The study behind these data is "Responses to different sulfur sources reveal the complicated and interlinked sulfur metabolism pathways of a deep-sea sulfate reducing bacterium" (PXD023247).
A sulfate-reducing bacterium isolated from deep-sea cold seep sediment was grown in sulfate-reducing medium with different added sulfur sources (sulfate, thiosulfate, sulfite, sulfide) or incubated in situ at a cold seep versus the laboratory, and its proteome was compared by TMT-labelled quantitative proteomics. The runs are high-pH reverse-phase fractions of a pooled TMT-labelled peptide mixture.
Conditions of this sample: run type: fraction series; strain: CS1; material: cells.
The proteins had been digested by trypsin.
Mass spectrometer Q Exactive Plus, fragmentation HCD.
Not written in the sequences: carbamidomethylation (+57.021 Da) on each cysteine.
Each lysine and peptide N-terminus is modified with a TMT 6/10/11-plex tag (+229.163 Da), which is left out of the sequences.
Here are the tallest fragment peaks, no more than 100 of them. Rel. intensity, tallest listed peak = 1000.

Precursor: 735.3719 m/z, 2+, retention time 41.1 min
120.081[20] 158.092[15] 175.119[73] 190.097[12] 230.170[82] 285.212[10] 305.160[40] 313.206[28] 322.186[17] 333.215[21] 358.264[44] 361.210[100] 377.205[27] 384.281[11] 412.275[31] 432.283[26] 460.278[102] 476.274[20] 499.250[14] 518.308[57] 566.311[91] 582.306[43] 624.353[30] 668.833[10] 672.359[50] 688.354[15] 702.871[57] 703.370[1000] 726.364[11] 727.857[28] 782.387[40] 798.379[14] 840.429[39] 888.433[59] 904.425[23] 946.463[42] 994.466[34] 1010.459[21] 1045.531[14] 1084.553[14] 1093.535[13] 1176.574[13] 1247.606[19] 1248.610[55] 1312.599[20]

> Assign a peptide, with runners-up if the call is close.
* M(ox)VPDTDLMFR (probable)
* MVPDTDLM(ox)FR (outside chance)

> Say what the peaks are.
| m/z | ion |
|---|---|
| 175.12 | y1 |
| 322.19 | y2 |
| 566.31 | y4 |
| 782.39 | y6 |
| 994.47 | y8 |
| 1093.54 | y9 |
| 377.21 | b1 |
| 476.27 | b2 |
| 688.35 | b4 |
| 904.43 | b6 |
| 158.09 | y1-17 |
| 305.16 | y2-17 |
| 412.28 | b2-64 |
| 624.35 | b4-64 |
| 840.43 | b6-64 |
| 1084.55 | b8-64 |
| 703.37 | precursor-64^2 |
| 726.36 | precursor-18^2 |
| 120.08 | immonium F |
| 230.17 | tag ion |

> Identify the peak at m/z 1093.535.
For m/z 1093.535, the assignment is y9: the last 9 residues (VPDTDLMFR), charge 1+.

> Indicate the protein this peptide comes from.
Outer membrane homotrimeric porin (DQK91_00960, A0A6P1ZL49), residues 119 to 128.

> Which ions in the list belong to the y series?
y1, y2, y4, y6, y8 and y9.

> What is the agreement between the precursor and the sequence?
That is an error of +2.4 ppm, since the calculated m/z is 735.3701.